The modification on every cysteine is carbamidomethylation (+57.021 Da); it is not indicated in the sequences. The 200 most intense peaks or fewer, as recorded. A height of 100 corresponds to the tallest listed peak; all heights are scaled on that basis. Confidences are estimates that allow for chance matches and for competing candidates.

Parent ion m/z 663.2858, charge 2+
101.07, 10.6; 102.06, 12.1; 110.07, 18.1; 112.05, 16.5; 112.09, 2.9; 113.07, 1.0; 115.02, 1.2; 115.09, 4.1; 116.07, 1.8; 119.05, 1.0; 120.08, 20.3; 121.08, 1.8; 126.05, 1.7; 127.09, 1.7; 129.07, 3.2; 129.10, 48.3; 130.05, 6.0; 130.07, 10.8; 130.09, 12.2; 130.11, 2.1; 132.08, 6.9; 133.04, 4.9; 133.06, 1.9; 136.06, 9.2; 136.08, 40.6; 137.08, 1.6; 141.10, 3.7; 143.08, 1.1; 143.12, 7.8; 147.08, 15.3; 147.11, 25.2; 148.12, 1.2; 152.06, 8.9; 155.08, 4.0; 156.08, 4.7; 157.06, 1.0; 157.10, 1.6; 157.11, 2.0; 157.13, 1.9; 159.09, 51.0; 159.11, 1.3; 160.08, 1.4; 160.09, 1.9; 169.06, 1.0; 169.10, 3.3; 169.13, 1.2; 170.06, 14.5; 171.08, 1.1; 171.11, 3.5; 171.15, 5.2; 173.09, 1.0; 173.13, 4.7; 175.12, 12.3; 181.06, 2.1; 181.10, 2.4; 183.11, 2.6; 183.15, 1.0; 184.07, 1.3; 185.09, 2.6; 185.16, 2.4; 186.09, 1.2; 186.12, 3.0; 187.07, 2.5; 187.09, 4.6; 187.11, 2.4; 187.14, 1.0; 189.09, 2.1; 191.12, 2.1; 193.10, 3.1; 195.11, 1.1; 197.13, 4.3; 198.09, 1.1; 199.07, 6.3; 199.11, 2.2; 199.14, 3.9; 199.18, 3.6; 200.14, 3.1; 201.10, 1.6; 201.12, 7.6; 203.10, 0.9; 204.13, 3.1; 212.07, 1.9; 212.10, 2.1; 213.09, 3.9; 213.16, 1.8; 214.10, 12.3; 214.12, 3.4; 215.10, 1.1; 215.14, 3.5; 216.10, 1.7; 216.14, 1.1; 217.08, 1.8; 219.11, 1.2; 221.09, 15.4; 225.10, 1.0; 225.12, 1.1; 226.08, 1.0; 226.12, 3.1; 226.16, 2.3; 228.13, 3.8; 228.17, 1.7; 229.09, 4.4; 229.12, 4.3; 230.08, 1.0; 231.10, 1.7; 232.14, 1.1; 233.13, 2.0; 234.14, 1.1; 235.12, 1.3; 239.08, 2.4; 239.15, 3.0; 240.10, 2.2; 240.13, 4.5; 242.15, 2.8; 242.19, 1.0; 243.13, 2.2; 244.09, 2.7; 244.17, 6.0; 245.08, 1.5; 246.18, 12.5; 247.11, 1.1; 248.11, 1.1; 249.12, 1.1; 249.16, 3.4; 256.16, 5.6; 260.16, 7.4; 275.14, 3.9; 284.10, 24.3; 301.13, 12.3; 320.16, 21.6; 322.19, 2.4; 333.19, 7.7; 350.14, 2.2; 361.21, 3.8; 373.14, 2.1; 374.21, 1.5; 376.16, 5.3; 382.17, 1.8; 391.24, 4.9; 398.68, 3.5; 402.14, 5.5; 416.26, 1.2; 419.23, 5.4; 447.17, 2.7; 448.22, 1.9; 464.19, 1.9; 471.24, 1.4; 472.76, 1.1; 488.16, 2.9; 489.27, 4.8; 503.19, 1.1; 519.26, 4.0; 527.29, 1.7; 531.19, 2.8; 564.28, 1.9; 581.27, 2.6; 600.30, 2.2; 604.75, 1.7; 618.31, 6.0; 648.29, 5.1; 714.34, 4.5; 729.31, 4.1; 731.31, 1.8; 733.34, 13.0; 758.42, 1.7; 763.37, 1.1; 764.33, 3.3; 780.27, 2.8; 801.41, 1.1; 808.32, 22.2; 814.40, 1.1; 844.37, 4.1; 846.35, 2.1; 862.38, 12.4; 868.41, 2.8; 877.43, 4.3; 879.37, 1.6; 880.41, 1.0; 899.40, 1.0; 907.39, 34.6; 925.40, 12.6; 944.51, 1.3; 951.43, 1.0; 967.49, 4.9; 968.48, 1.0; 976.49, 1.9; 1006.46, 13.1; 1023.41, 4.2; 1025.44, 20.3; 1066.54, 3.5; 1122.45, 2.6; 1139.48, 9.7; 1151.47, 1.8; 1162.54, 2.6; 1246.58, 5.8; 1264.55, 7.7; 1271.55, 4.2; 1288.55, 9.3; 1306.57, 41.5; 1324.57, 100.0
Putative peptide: WNYEDEQDVK
Confidence: almost certain
Elemental formula: C58H80N14O22
Calculated mass: 1324.5572 Da
Precursor error: -0.1 ppm
Backbone bonds with an ion: 9 of 9
Protein match: Neutral alpha-glucosidase C (Ganc, Q8BVW0)
Organism: Mus musculus
Observed mass: 1324.557 Da
Residues whose order the peaks leave open: none
Fragment matches:
  159.09 imm(W)
  129.10 y1-H2O
  136.08 imm(Y)
  147.11 y1
  284.10 b2-NH3
  1025.44 y8
  733.34 y6
  246.18 y2
  862.38 y7
  301.13 b2
  130.09 y1-NH3
  102.06 imm(E)
  101.07 imm(Q)
  1139.48 y9
  618.31 y5
  489.27 y4
  844.37 y7-H2O
  361.21 y3
  488.16 internal DEQD
  447.17 b3-NH3
  1122.45 y9-NH3
  600.30 y5-H2O
  373.14 internal DEQ
  464.19 b3
  160.09 imm(W) M+1
  228.17 y2-H2O
  137.08 imm(Y) M+1
  148.12 y1 M+1

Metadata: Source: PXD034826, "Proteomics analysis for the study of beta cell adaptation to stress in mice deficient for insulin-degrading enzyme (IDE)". The sample is from Mus musculus. Sample conditions: strain: NOD; material: pancreatic islets. The proteins had been digested by trypsin. Source instrument: timsTOF. The peak lists were processed by MaxQuant, which moves fragments of known charge to their 1+ m/z.